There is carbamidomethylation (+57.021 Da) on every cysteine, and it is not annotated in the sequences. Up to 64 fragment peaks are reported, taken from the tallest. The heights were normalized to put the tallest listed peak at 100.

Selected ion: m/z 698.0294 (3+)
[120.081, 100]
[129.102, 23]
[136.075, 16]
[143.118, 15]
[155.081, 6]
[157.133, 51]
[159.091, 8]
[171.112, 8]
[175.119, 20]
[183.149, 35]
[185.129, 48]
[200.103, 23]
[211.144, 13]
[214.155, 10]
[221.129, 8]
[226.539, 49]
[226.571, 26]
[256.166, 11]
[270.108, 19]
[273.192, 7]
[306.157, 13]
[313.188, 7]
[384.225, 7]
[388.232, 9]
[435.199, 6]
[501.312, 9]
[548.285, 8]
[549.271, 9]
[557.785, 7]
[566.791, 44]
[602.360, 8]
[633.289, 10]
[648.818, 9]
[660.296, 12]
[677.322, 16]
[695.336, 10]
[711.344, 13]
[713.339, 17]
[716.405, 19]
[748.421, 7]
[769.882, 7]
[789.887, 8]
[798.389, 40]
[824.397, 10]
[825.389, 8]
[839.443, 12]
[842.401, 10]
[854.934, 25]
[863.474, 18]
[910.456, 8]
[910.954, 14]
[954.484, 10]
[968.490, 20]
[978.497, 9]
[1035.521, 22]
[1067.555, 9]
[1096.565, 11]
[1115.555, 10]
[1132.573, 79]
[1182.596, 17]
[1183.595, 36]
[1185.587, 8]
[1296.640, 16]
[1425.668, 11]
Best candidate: ALAQLGIENDVEKYLEMR, 0.99
Mods: none | Precursor mass error: -0.3 ppm | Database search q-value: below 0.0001 | Species: Fervidobacterium pennivorans
Ions assigned:
[120.081, 100] = none
[129.102, 23] = none
[136.075, 16] = imm Y
[143.118, 15] = none
[155.081, 6] = none
[157.133, 51] = a2
[159.091, 8] = none
[171.112, 8] = none
[175.119, 20] = y1
[183.149, 35] = none
[185.129, 48] = b2
[200.103, 23] = none
[211.144, 13] = none
[214.155, 10] = none
[221.129, 8] = none
[226.539, 49] = none
[226.571, 26] = none
[256.166, 11] = b3
[270.108, 19] = none
[273.192, 7] = none
[306.157, 13] = y2
[313.188, 7] = internal LAQ
[384.225, 7] = b4
[388.232, 9] = none
[435.199, 6] = y3
[501.312, 9] = none
[548.285, 8] = y4
[549.271, 9] = none
[557.785, 7] = none
[566.791, 44] = none
[602.360, 8] = none
[633.289, 10] = none
[648.818, 9] = y10(2+)
[660.296, 12] = none
[677.322, 16] = none
[695.336, 10] = none
[711.344, 13] = y5
[713.339, 17] = y11(2+)
[716.405, 19] = none
[748.421, 7] = none
[769.882, 7] = y12(2+)
[789.887, 8] = y13-NH3(2+)
[798.389, 40] = y13(2+)
[824.397, 10] = none
[825.389, 8] = none
[839.443, 12] = y6
[842.401, 10] = none
[854.934, 25] = y14(2+)
[863.474, 18] = none
[910.456, 8] = y15-NH3(2+)
[910.954, 14] = y15-NH3(2+) isotope
[954.484, 10] = y16(2+)
[968.490, 20] = y7
[978.497, 9] = none
[1035.521, 22] = none
[1067.555, 9] = y8
[1096.565, 11] = none
[1115.555, 10] = none
[1132.573, 79] = none
[1182.596, 17] = y9
[1183.595, 36] = none
[1185.587, 8] = none
[1296.640, 16] = y10
[1425.668, 11] = y11

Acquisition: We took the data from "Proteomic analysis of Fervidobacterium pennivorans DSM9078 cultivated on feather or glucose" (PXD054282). Sample from Fervidobacterium pennivorans DSM 9078. Conditions of this sample: strain: DSM 9078; genome: CP003260. Proteolysis: trypsin. Data acquired on Orbitrap Exploris 480.